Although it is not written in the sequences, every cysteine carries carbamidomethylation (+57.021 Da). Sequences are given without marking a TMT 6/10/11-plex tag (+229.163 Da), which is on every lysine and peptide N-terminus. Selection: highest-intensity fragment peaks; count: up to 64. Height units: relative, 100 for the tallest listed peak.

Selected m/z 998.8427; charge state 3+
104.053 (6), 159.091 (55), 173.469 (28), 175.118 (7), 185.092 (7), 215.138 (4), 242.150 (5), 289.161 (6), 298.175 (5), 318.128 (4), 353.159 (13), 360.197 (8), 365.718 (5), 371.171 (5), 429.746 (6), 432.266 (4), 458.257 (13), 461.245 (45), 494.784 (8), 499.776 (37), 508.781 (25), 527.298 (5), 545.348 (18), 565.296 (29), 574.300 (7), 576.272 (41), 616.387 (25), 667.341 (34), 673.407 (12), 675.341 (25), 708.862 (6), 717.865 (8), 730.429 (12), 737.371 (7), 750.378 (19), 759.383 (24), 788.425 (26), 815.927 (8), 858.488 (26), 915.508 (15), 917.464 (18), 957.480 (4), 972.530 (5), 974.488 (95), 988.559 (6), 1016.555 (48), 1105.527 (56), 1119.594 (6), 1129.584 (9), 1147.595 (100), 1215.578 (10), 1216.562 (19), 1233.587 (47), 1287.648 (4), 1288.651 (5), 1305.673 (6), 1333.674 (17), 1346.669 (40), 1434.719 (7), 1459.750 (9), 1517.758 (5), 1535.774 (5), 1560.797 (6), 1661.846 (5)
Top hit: TTIAGGQGTMWTTLLQMGELVDTANR
Assignment confidence: 0.99
PTMs: only the fixed ones
Chemical formula: C125[13C]4H213N34[15N]O42S2
Monoisotopic mass: 2993.5153 Da
Error: -3.0 ppm
Matched intensity: 73%
Cleavages seen: 24 of 25
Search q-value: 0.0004
Observed mass: 2993.506 Da
Order not shown by the fragments: T1-T2
Peak identities:
104.053: immonium M
159.091: immonium W
175.118: y1
215.138: internal-TI
242.150: internal-LQ
289.161: y2
318.128: internal-MW
360.197: y3
432.266: b2
461.245: y4
545.348: b3
576.272: y5
616.387: b4
673.407: b5
675.341: y6
730.429: b6
788.425: y7
858.488: b7
915.508: b8
917.464: y8
974.488: y9
988.559: a9
1016.555: b9
1105.527: y10
1119.594: a10
1129.584: b10-H2O
1147.595: b10
1215.578: y11-H2O
1216.562: y11-NH3
1233.587: y11
1305.673: a11
1333.674: b11
1346.669: y12
1434.719: b12
1459.750: y13
1517.758: b13-H2O
1535.774: b13
1560.797: y14
1661.846: y15

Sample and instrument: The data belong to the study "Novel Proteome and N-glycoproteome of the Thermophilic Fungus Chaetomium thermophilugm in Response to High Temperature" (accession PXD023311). The sample derives from Thermochaetoides thermophila. Sample conditions: strain: CGMCC 3.17990; material: mycelium; medium: CCM medium; time: 3 days growth; temperature: 30, 50 and 55 °C mixed in one TMT set; fraction: 2. Proteolytic enzyme: trypsin. Instrument: Q Exactive Plus, HCD.